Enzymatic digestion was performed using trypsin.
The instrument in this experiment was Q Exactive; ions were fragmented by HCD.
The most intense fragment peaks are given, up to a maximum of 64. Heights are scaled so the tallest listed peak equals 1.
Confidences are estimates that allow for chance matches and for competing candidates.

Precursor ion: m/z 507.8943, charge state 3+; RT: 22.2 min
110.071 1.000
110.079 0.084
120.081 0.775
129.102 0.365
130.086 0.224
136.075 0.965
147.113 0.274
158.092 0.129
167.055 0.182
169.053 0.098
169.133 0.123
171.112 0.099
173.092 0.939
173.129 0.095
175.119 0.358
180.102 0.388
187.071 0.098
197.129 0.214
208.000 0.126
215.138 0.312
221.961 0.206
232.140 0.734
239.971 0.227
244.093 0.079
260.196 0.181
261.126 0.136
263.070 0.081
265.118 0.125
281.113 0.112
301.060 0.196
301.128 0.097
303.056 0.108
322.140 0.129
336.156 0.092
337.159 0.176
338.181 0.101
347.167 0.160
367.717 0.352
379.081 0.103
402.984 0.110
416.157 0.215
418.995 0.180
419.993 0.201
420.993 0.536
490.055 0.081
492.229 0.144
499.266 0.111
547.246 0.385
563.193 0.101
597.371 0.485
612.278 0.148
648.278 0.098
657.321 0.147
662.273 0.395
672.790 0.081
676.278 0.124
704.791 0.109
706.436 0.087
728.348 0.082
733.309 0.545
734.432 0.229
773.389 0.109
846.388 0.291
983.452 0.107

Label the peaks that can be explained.
175.119: y1+
232.140: y2+
347.167: y3+
547.246: y5+
662.273: y6+
733.309: y7+
846.388: y8+
983.452: y9+
492.229: y9++
704.791: y12++
261.126: b2+
676.278: b5+
158.092: y1-NH3+
265.118: y5-H2O++
672.790: y12-CH4SO++
197.129: b2-CH4SO+
612.278: b5-CH4SO+
648.278: a5+
416.157: internal DYH
563.193: internal M(+15.99)DYH
110.071: H immonium
136.075: Y immonium

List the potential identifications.
1) LM(+15.99)DYHLADAEDGR: 99%

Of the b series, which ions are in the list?
b2 and b5.

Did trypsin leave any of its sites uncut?
No site was missed.

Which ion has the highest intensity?
Assignment for m/z 110.071: H immonium, i.e. the immonium ion of histidine.

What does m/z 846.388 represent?
The signal at m/z 846.388 is annotated y8+: the last 8 residues (LADAEDGR), charge 1+.